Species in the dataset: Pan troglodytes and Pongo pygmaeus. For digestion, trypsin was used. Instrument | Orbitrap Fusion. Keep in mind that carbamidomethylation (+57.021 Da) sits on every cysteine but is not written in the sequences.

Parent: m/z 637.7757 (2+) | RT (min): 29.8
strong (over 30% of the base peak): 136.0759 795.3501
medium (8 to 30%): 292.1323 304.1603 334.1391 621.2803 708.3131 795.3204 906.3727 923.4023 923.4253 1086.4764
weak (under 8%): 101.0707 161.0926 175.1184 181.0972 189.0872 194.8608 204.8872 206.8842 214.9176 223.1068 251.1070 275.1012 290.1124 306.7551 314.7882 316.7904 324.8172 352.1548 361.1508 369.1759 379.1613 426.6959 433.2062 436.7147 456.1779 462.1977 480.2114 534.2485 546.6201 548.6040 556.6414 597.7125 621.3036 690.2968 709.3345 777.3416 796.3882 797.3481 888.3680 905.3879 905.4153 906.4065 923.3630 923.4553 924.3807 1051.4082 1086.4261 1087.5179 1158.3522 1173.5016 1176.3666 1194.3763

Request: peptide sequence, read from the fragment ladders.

Charge 2+ and m/z 637.7757 put the neutral mass of the precursor at 1273.537 Da.

y ladder, starting at 19.018 for water plus a proton, read from the C-terminus:
y1 175.1184: +156.1006 = R
y2 304.1603: +129.0419 = E
y3 433.2062: +129.0459 = E
y4 534.2485: +101.0423 = T
y5 621.2803: +87.0318 = S
y6 708.3131: +87.0328 = S
y7 795.3501: +87.0370 = S
y8 923.4023: +128.0522 = Q
y9 1086.4764: +163.0741 = Y
y10 1173.5016: +87.0252 = S
From the last y ion up to MH+: 101.04 = T

b series (read from the N-terminus; start 1.007, a proton):
b2 189.0872: +188.0799 = a mass that would fit G + M, or S + T
b3 352.1548: +163.0676 = Y
b4 480.2114: +128.0566 = Q

Peptide matched to the spectrum: TSYQSSSTEER, computed mass 1273.542 Da.

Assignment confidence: 99%
Assigned peaks: 101.0707 imm. Q, 136.0759 imm. Y, 161.0926 a2, 175.1184 y1, 189.0872 b2, 304.1603 y2, 334.1391 b3-H2O, 352.1548 b3, 361.1508 internal-SYQ-H2O, 379.1613 internal-SYQ, 433.2062 y3, 462.1977 y8^2, 480.2114 b4, 534.2485 y4, 621.2803 y5, 690.2968 y6-H2O, 708.3131 y6, 777.3416 y7-H2O, 795.3501 y7, 905.3879 y8-H2O, 906.3727 y8-NH3, 923.4023 y8, 1086.4764 y9, 1173.5016 y10